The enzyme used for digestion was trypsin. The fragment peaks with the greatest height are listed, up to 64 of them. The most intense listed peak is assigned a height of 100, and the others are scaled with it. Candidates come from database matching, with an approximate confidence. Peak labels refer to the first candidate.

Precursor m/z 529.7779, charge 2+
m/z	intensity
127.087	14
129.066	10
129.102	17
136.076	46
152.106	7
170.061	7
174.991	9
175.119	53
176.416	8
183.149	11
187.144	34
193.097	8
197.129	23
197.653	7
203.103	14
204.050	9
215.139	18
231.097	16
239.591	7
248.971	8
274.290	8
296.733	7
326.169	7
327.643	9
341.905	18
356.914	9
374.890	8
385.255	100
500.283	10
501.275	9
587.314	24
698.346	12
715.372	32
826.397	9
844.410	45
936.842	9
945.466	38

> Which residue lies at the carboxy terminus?
R, arginine.

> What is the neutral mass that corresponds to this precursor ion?
The expression (m/z − 1.00728) × 2 evaluates to 1057.541 Da.

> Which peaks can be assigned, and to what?
175.119: y(1); 385.255: y(3); 500.283: y(4); 587.314: y(5); 715.372: y(6); 844.410: y(7); 945.466: y(8); 215.139: b(2); 698.346: y(6)-NH3; 197.129: b(2)-H2O; 326.169: b(3)-H2O; 187.144: a(2); 203.103: int(TE-CO); 231.097: int(TE)

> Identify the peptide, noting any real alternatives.
ITEQSDPIR
Confidence: 99%

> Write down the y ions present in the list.
y1, y3, y4, y5, y6, y7 and y8.

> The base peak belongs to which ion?
That peak, m/z 385.255, is y(3): the last 3 residues (PIR), charge 1+.

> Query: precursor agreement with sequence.
Error +0.8 ppm vs. calculated m/z 529.7775.

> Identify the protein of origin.
U4/U6.U5 tri-snRNP-associated protein 2 (PTSG_04704, F2U9G8, Salpingoeca rosetta), residues 285 to 293.